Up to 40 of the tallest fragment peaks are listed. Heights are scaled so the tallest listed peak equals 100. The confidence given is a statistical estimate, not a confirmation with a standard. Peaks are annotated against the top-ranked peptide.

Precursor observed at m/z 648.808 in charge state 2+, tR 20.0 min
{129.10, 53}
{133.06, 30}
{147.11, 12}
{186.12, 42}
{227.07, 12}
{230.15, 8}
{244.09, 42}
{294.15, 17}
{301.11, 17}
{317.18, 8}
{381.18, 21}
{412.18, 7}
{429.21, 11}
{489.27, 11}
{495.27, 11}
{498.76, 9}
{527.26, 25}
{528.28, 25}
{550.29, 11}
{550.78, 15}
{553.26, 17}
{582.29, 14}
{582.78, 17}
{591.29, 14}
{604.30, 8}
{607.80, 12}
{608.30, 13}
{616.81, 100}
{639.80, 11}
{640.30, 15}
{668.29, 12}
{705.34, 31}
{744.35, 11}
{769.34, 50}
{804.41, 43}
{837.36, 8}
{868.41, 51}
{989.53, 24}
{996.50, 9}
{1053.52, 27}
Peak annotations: y1 at 147.11; y2 at 294.15; y3 at 381.18; y5 at 553.26; y6 at 668.29; y7 at 769.34; y8 at 868.41; y9 at 996.50; y9^2 at 498.76; y10 at 1053.52; y10^2 at 527.26; y11^2 at 591.29; b2 at 244.09; b3 at 301.11; b4 at 429.21; b5 at 528.28; b7 at 744.35; y1-18 at 129.10; y2-64 at 230.15; y3-64 at 317.18; y5-64 at 489.27; y6-64 at 604.30; y7-64 at 705.34; y8-64 at 804.41; y10-64 at 989.53; y10-64^2 at 495.27; y11-18^2 at 582.29; y11-17^2 at 582.78; b2-17 at 227.07; b4-17 at 412.18; p-64^2 at 616.81; p-18^2 at 639.80; p-17^2 at 640.30; internal-GK at 186.12
Assignment: DQGKVTDTASM[Oxidation]K
Match confidence: 99%
Mods: oxidation on M11
Molecular formula: C51H89N15O22S
Theoretical neutral mass: 1295.6027 Da
Share of listed intensity explained: 90%
From protein: Phospholipase B-like 1 (PLBD1, Q6P4A8)
Organism: Homo sapiens
Residues the ladder does not order: T8-A9

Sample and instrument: Species of origin: Homo sapiens. Enzyme: trypsin. The peptide ions were fragmented by HCD.